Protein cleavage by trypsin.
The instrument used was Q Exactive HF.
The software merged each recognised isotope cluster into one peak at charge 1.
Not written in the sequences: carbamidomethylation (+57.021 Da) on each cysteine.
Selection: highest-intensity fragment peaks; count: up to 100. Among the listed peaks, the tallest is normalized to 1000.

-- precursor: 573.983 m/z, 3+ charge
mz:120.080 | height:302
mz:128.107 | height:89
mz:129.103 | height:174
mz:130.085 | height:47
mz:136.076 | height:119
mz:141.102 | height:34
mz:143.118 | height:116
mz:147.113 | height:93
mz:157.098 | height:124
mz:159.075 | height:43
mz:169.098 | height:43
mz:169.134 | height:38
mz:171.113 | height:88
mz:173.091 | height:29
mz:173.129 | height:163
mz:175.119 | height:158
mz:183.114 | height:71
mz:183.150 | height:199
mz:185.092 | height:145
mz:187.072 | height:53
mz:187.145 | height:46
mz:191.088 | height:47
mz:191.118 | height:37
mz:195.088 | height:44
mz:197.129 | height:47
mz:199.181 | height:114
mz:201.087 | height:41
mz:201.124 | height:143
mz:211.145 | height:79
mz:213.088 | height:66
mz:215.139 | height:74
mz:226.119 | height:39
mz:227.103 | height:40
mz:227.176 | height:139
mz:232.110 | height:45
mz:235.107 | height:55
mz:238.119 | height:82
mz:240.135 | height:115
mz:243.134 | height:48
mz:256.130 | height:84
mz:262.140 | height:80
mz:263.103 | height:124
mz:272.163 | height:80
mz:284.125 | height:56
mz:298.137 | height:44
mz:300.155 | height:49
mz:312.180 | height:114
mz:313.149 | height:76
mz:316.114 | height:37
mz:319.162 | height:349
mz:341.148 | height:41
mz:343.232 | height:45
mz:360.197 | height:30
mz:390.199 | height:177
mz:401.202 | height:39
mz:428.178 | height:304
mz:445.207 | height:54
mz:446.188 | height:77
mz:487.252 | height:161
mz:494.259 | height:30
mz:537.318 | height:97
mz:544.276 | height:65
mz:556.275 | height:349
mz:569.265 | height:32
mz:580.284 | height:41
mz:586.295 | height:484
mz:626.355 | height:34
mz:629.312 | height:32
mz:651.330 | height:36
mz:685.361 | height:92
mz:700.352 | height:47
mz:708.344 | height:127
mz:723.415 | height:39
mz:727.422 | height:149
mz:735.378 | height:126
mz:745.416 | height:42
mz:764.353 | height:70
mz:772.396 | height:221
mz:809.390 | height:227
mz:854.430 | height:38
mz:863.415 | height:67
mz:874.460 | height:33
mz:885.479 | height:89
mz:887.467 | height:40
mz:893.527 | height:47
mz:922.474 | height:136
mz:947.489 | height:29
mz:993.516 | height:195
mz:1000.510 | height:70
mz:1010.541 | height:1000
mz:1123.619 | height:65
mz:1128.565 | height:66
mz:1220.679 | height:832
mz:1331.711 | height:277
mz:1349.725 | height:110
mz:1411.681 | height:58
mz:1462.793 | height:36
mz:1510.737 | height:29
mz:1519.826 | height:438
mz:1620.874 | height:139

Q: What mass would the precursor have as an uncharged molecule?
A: M = (m/z − 1.00728) × 3 = 1718.927 Da.

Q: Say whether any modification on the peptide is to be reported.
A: Nope.

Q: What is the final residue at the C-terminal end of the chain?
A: Arginine, symbol R.

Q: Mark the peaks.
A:
173.13 a2
175.12 y1
183.11 b2-H2O
201.12 b2
240.14 b3-H2O
272.16 int(TGL)
284.13 int(PAD)
300.16 int(GLE)
316.11 int(ADE)
401.20 int(TGLE)
494.26 int(PIPAD)
727.42 y6
1010.54 y9
1123.62 y10
1220.68 y11
1331.71 y12-H2O
1349.73 y12
1462.79 y13
1519.83 y14
1620.87 y15

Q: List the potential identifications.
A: VTGLEPIPADELGRPR
How sure: almost certain

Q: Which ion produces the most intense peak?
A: That's y9 at m/z 1010.541, in other words the last 9 residues (PADELGRPR), charge 1+.

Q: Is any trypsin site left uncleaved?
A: Zero missed sites.